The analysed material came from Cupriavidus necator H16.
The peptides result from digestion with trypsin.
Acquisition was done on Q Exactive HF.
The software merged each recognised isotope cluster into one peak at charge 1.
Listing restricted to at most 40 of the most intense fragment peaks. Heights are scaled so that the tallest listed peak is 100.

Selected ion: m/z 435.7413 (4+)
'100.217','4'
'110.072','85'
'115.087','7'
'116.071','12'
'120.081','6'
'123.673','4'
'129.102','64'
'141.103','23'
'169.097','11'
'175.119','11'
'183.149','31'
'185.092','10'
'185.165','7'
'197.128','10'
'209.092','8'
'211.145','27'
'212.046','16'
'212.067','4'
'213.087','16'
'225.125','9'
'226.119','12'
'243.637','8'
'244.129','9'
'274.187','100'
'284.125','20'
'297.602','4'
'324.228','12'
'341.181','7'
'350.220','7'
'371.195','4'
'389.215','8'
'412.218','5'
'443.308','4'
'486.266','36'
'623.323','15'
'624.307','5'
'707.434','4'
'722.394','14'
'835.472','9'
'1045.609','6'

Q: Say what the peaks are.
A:
175.119 y(1)+ +R
274.187 y(2)+ +V
389.215 y(3)+ +D
486.266 y(4)+ +P
243.637 y(4)++
623.323 y(5)+ +H
722.394 y(6)+ +V
835.472 y(7)+ +I
1045.609 y(9)+ +PI
169.097 b(2)+ +AP
284.125 b(3)+ +D
412.218 b(4)+ +K
141.103 a(2)+
183.149 internal PI-CO
185.092 internal PD-CO
211.145 internal PI
213.087 internal PD
244.129 internal DK
324.228 internal PII
341.181 internal PDK
350.220 internal IVH
110.072 immonium H

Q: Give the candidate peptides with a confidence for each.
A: APDKPADPIIVHPDVR [confident, 99%]

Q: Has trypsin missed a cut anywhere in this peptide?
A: Count: 0.